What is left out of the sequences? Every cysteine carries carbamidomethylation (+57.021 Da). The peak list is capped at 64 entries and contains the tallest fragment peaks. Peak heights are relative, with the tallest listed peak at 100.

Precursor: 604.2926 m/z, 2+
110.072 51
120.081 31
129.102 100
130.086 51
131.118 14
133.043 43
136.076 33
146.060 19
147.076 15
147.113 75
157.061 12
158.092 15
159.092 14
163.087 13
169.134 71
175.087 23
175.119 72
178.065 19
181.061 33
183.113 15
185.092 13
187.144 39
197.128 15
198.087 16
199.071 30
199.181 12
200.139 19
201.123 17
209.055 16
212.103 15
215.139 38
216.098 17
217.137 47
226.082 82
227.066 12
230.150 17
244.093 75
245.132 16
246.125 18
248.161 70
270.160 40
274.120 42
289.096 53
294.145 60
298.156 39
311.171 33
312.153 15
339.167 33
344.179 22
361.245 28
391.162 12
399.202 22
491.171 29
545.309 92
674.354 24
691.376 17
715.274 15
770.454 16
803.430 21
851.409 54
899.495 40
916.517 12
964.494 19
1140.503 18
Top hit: ENICQW(ox)LTK
Reliability: 0.75
Annotated peaks: 129.102 y1-H2O+ | 545.309 y4-H2O+ | 226.082 b2-H2O+ | 147.113 y1+ | 244.093 b2+ | 248.161 y2+ | 851.409 y6+ | 130.086 y1-NH3+ | 133.043 immonium C(cam) | 339.167 b3-H2O+ | 491.171 internal-CQW(ox) | 361.245 y3+ | 674.354 y5-NH3+ | 964.494 y7+ | 230.150 y2-H2O+ | 216.098 a2+ | 691.376 y5+ | 159.092 immonium W | 227.066 b2-NH3+

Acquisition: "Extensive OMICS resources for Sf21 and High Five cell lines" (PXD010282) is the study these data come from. The study's record names Spodoptera frugiperda and Trichoplusia ni. Experimental condition: strain: Sf21; material: cells; extract: tryptic peptides, high pH reversed-phase prefractionated; method: MaxQuant Andromeda peak list, HCD FTMS. Digestion: trypsin. Peaks come from MaxQuant's processed lists, in which most multiply charged fragments are given as 1+.